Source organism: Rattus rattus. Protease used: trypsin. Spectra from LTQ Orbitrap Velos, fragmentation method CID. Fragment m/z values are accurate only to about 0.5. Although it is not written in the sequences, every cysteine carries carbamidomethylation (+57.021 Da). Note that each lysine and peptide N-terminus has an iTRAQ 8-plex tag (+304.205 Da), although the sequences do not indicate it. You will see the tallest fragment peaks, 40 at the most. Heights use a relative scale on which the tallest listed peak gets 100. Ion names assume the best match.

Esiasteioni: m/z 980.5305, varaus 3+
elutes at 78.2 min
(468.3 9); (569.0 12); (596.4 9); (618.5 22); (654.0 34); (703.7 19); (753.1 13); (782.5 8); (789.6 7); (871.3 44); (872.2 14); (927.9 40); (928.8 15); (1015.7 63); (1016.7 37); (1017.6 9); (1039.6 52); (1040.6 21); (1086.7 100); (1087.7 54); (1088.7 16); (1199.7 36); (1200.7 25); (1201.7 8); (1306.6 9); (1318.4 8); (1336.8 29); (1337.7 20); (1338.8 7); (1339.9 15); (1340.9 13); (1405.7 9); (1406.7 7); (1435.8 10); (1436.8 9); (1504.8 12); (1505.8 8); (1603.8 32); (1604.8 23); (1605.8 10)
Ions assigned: 789.6 (y7) | 1015.7 (y9 +PE) | 1086.7 (y10 +A) | 1199.7 (y11 +I) | 1336.8 (y12 +H) | 1435.8 (y13 +V) | 468.3 (b1 +Y) | 596.4 (b2 +Q) | 1039.6 (b7) | 618.5 (b9^2 +PV) | 1306.6 (b10 +A) | 654.0 (b10^2) | 1405.7 (b11 +V) | 1504.8 (b12 +V) | 753.1 (b12^2) | 1603.8 (b13 +V) | 871.3 (b14^2 +H) | 927.9 (b15^2 +I) | 1339.9 (b23^2) | 569.0 (b8^2 or y16^3) | 782.5 (b4 or y23^3) | 1016.7 (y9 isotope) | 1040.6 (b7 isotope) | 1087.7 (y10 isotope) | 1200.7 (y11 isotope) | 1337.7 (y12 isotope) | 1406.7 (b11 isotope) | 1436.8 (y13 isotope) | 1505.8 (b12 isotope) | 1604.8 (b13 isotope)
Candidate peptides:
1. YQGEADAPVAVVVHIAPESVLIDSR - 99%
PTMs: only the fixed ones
Backbone bonds with an ion: 13 of 24
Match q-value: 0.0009
Observed mass: 2938.570 Da
Order taken from the database: G3-A7, P8-V9, P17-E18, S19-D23, S24-R25